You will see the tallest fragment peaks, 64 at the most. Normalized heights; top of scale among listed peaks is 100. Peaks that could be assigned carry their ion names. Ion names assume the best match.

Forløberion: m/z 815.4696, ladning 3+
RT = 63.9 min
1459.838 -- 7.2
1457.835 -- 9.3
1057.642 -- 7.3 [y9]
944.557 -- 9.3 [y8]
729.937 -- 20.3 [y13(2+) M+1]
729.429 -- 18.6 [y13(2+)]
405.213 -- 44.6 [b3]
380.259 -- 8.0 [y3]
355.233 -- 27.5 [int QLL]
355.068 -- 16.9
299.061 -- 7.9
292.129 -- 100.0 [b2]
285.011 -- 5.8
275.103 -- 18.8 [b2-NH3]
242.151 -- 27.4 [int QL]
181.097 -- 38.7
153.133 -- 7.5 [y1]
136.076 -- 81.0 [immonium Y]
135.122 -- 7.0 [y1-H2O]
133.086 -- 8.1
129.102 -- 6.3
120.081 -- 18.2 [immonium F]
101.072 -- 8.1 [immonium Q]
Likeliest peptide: YQLLQLVEPFGVISNHLILNK[Label:13C(6)] [90%]
PTMs: a heavy SILAC label on K21
Bond coverage: 7 of 20
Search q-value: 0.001
Precursor neutral mass: 2443.387 Da
Order not shown by the fragments: Y1-Q2, L4-E8, P9-V12, S14-I18, L19-N20

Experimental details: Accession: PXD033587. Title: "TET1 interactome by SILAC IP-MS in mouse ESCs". Organism: Mus musculus. Recorded for this sample: material: embryonic stem cells; silac mix: Tet1 FLAG IP (light) vs empty vector IP (heavy). Digest: trypsin. Which instrument and fragmentation? LTQ Orbitrap Velos and HCD.